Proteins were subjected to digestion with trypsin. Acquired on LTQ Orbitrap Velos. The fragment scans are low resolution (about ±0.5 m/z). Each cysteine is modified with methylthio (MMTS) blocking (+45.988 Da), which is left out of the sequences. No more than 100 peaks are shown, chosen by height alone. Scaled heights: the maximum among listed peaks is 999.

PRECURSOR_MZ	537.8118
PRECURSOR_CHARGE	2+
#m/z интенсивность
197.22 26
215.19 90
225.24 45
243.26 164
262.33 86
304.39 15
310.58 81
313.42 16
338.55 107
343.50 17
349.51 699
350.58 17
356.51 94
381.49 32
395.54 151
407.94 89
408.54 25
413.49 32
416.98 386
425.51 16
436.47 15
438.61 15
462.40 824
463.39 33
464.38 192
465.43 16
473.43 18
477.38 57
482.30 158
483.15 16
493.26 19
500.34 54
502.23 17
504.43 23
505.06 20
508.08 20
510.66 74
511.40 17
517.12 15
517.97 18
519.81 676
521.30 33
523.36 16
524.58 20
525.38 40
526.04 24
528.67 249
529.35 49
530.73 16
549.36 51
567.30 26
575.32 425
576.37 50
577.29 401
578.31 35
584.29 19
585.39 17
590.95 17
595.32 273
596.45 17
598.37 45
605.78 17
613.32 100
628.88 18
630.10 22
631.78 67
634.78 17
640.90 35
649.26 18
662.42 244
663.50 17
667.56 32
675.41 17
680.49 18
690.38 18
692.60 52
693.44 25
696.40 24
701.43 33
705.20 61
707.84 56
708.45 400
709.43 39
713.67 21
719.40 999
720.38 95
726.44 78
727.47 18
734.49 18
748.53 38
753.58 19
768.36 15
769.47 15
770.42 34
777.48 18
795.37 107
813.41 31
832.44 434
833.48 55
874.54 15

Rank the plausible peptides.
1. ELIGSIISSR - very high

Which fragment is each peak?
262.33 (y2) | 349.51 (y3) | 462.40 (y4) | 575.32 (y5) | 662.42 (y6) | 719.40 (y7) | 832.44 (y8) | 416.98 (y8 2+) | 243.26 (b2) | 356.51 (b3) | 413.49 (b4) | 500.34 (b5) | 613.32 (b6) | 726.44 (b7) | 813.41 (b8) | 701.43 (y7-H2O) | 407.94 (y8-H2O 2+) | 464.38 (y9-H2O 2+) | 225.24 (b2-H2O) | 482.30 (b5-H2O) | 595.32 (b6-H2O) | 708.45 (b7-H2O) | 795.37 (b8-H2O) | 215.19 (a2) | 528.67 (p-H2O 2+) | 350.58 (y3 isotope) | 463.39 (y4 isotope) | 483.15 (b5-H2O isotope) | 576.37 (y5 isotope) | 596.45 (b6-H2O isotope) | 663.50 (y6 isotope) | 709.43 (b7-H2O isotope) | 720.38 (y7 isotope) | 727.47 (b7 isotope) | 833.48 (y8 isotope)

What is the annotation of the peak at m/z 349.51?
The signal at m/z 349.51 is annotated y3: the last 3 residues (SSR), charge 1+.

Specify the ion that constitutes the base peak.
Peak m/z 719.40 -> y7: the last 7 residues (GSIISSR), charge 1+.

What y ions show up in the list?
y2, y3, y4, y5, y6, y7 and y8.

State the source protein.
K Homology domain-containing protein (BEMITA_LOCUS14208, A0A9P0APU7), residues 171 to 180 (shared; other genes: 1).